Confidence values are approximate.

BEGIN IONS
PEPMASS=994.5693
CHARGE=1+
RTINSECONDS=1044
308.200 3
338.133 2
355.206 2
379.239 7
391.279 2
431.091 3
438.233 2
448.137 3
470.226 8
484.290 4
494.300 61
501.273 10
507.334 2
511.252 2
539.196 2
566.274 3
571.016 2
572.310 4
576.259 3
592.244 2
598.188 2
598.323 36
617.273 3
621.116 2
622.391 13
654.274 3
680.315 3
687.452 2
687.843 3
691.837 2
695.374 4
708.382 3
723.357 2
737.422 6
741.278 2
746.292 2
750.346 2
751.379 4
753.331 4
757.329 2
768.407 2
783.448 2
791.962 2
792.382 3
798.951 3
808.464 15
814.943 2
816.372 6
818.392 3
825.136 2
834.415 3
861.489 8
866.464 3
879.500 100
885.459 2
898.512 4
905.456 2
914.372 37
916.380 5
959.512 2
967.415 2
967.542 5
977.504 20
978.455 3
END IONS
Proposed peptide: KEDKPPLAP
Assignment confidence: 99%
Mods: none
Monoisotopic mass: 993.5495 Da
Precursor error: +12.6 ppm
Intensity explained: 59%
Protein: Ataxin-2-like protein (ATXN2L, Q8WWM7)
Organism: Homo sapiens
Precursor neutral mass: 993.562 Da
Stretches of unproven order: none
Interpreted peaks: 494.300 is y5, 622.391 is y6, 737.422 is y7, 866.464 is y8, 501.273 is b4, 598.323 is b5, 695.374 is b6, 808.464 is b7, 879.500 is b8, 379.239 is y4-H2O, 861.489 is b8-H2O, 308.200 is internal PPL, 438.233 is internal DKPP, 470.226 is internal EDKP

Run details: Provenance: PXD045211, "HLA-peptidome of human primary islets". Material from Homo sapiens was analysed. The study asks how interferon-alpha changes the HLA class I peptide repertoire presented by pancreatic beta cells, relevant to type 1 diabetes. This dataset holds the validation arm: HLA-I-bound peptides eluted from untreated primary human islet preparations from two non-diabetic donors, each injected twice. Islets lysed by bead beating in IGEPAL buffer; HLA-I complexes immunoprecipitated with W6/32 beads, peptides acid-eluted, 5 kDa filtered, C18 cleaned; nanoElute Aurora C18 60 min gradient on timsTOF SCP, DDA-PASEF. Recorded for this sample: material: pancreatic islets; clinical group: non-diabetic donor; treatment: none (untreated); extract: HLA class I-bound peptides (W6/32 immunoprecipitation). Digestion: none; peptides measured without protease treatment. The measurements were made on timsTOF SCP.